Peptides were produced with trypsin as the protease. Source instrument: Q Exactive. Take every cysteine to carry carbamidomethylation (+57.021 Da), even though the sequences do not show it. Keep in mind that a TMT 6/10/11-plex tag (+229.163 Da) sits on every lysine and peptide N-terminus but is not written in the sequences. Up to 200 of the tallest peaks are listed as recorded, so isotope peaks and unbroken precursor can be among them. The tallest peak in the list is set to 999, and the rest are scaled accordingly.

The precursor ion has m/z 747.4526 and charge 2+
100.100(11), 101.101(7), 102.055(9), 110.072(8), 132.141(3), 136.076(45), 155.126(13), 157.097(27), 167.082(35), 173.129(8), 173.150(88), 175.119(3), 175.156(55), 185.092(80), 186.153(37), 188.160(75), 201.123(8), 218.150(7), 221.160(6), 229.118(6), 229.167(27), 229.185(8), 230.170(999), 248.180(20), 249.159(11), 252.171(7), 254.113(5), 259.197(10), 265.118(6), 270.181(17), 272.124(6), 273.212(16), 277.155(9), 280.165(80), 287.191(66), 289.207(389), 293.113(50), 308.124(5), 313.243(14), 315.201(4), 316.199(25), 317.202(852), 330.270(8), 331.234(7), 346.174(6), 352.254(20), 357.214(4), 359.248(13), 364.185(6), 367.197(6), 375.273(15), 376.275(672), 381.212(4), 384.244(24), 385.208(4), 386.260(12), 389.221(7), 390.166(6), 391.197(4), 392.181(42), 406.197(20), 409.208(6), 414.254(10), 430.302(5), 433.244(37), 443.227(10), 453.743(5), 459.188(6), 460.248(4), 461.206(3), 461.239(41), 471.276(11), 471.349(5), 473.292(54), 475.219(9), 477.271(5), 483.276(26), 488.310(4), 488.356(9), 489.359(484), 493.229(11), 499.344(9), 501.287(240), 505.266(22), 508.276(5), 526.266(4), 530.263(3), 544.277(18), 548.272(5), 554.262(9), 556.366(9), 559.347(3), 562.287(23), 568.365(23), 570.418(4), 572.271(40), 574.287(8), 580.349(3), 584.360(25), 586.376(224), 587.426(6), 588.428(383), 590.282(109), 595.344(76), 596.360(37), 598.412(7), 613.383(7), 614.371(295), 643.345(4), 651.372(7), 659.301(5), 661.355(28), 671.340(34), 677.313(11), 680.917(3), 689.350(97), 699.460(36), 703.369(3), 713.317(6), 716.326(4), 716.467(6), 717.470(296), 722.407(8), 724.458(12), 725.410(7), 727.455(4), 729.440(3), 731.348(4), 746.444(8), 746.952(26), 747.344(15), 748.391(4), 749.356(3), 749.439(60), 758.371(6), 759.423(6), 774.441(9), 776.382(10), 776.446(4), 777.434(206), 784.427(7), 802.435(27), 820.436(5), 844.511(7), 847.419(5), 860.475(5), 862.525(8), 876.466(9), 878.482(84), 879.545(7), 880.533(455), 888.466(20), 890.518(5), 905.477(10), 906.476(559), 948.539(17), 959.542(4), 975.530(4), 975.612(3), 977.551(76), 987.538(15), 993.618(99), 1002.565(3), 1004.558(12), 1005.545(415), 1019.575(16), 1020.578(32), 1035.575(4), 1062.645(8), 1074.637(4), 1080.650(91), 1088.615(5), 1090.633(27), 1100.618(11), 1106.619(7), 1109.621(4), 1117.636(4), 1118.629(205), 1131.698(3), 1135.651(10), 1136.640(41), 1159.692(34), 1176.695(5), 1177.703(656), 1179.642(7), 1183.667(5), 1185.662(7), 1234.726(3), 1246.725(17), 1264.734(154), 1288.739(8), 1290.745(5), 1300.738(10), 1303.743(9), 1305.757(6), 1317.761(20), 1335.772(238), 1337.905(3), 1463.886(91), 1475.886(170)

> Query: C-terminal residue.
K, lysine.

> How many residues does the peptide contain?
Length: 9 residues.

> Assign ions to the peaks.
- 230.170: whole tag
- 317.202: b1
- 376.275: y1
- 1177.703: y8
- 906.476: b6
- 489.359: y2
- 880.533: y5
- 1005.545: b7
- 289.207: a1
- 588.428: y3
- 717.470: y4
- 614.371: b4
- 501.287: b3
- 586.376: a4
- 777.434: b5
- 1118.629: b8
- 590.282: internal PSIYE
- 993.618: y6
- 689.350: internal PSIYEV
- 1080.650: y7
- 878.482: a6
- 185.092: internal PS
- 977.551: a7
- 749.439: a5
- 473.292: a3
- 293.113: internal YE
- 136.076: immonium Y
- 392.181: internal YEV
- 461.239: internal PSIY
- 596.360: b4-H2O
- 699.460: y4-H2O
- 167.082: internal PS-H2O
- 1159.692: y8-H2O
- 1090.633: a8
- 157.097: internal PS-CO
- 483.276: b3-H2O
- 505.266: internal IYEV
- 406.197: internal IYE
- 888.466: b6-H2O
- 987.538: b7-H2O
- 359.248: y1-NH3
- 386.260: a2
- 493.229: internal SIYE
- 1100.618: b8-H2O
- 249.159: internal IY-CO
- 414.254: b2
- 277.155: internal IY
- 102.055: immonium E
- 862.525: y5-H2O
- 201.123: internal SI
- 1062.645: y7-H2O
- 173.129: internal SI-CO
- 364.185: internal SIY
- 759.423: b5-H2O
- 229.118: internal EV
- 346.174: internal SIY-H2O
- 265.118: internal YE-CO
- 471.349: y2-H2O
- 488.310: y6-H2O++
- 570.418: y3-H2O
- 580.349: y8-H2O++
- 975.612: y6-H2O

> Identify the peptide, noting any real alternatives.
SPSIYEVIK
Probability correct: 0.99